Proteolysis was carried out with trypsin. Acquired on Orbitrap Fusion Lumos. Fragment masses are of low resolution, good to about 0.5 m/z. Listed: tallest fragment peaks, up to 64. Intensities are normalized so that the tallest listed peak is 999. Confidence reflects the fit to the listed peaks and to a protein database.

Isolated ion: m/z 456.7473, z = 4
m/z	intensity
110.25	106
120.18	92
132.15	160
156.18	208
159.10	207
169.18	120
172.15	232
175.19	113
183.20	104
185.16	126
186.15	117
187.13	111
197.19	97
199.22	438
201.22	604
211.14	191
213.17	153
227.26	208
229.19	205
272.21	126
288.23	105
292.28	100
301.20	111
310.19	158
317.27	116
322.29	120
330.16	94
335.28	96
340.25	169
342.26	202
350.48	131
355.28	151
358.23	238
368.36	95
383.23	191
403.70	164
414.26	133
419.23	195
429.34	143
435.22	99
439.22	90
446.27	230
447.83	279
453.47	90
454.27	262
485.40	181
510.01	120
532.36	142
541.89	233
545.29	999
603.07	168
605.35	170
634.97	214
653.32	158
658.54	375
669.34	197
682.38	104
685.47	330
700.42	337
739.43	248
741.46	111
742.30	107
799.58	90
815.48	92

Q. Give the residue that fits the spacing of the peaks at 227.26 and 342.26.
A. The gap amounts to 115.00; the matching residue is aspartate (D) at residue mass 115.03.

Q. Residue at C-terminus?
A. R (arginine).

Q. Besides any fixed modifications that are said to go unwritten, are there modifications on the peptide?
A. Yes - oxidation on M13.

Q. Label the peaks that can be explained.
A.
mz,ion
110.25,imm. H
159.10,imm. W
175.19,y1
199.22,a2
227.26,b2
322.29,y2
342.26,b3
419.23,y3
485.40,y7++
510.01,b8++
532.36,y4
541.89,y8++
634.97,y9++
669.34,y5
685.47,y10++
799.58,y12++

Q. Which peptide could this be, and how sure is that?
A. LIDITWLYHHLPM(ox)R
Confidence: secure